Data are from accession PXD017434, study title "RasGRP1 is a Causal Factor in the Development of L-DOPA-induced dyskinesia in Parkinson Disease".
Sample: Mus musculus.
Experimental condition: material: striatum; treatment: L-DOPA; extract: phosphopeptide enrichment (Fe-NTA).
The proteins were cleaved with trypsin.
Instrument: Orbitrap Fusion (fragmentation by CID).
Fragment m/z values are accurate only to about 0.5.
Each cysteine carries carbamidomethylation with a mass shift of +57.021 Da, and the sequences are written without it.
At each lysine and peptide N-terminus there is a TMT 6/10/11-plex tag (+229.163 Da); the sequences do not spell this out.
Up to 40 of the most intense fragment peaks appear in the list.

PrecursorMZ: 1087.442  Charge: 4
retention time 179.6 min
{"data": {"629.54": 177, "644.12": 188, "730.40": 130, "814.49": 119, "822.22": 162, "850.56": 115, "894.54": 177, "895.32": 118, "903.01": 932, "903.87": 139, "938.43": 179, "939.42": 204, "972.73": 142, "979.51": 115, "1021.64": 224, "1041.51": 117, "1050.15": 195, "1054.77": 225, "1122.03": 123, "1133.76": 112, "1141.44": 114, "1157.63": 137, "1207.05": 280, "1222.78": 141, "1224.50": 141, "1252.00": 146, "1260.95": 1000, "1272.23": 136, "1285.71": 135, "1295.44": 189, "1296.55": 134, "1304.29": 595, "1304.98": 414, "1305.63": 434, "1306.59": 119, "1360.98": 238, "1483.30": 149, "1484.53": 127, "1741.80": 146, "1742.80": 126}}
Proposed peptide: AASGITNQMS[+79.9663]IDELS[+79.9663]PCEEEAPSSPAEDEHNQN[+0.9840]GNLD, 40%; alternatively AASGITNQMS[+79.9663]IDELS[+79.9663]PCEEEAPSSPAEDEHNQNGN[+0.9840]LD, 10%; alternatively AASGITNQMS[+79.9663]IDELS[+79.9663]PCEEEAPSSPAEDEHN[+0.9840]QNGNLD, 5%
Marked peaks, taking the likeliest candidate: 629.54 is b5 | 730.40 is b6 | 814.49 is y15^2 or b13^2 | 972.73 is b8 | 1041.51 is y9 | 1285.71 is b11-98 or y11 | 1304.29 is y23^2 | 1360.98 is y24^2 or b22^2